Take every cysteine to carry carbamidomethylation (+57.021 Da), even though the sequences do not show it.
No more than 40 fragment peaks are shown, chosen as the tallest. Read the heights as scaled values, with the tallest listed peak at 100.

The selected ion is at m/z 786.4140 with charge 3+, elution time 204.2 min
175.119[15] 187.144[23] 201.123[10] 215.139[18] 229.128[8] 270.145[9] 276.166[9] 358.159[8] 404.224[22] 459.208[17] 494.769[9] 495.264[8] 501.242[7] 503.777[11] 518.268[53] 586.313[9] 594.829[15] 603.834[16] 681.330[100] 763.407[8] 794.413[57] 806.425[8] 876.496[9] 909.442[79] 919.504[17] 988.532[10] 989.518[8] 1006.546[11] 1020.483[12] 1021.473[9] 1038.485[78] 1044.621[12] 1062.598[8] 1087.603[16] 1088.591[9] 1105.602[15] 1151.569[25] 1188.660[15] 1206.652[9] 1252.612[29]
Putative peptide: [Carbamyl]-GKNVVHQLSVTLEDLYNGATR [highly likely, 95%]
Elemental formula: C101H165N31O34 | Calculated mass: 2356.2135 Da | Mass error: +2.8 ppm | Bond coverage: 14 of 20 | Protein: DnaJ homolog subfamily A member 1 (DNAJA1, P31689) | Protein positions: 104-124 | Neutral mass: 2356.220 Da | Residues whose order the peaks leave open: G1-K2, N3-Q7, G18-A19
Marked peaks: 175.119: y1 +R, 276.166: y2 +T, 404.224: y4 +GA, 518.268: y5 +N, 681.330: y6 +Y, 794.413: y7 +L, 909.442: y8 +D, 1038.485: y9 +E, 1151.569: y10 +L, 1252.612: y11 +T, 229.128: b2 +[Carbamyl]-GK, 806.425: b7, 919.504: b8 +L, 1006.546: b9 +S, 503.777: b9++, 1105.602: b10 +V, 1206.652: b11 +T, 603.834: b11++, 501.242: y5-NH3, 1020.483: y9-H2O, 988.532: b9-H2O, 989.518: b9-NH3, 494.769: b9-H2O++, 495.264: b9-NH3++, 1087.603: b10-H2O, 1088.591: b10-NH3, 1188.660: b11-H2O, 594.829: b11-H2O++, 187.144: TL-CO internal, 201.123: LS internal, 215.139: TL internal, 358.159: LED internal, 459.208: TLED internal

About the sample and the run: Organism: Homo sapiens. Recorded for this sample: strain: LoVo. Protein cleavage by trypsin. The fragments were produced by HCD.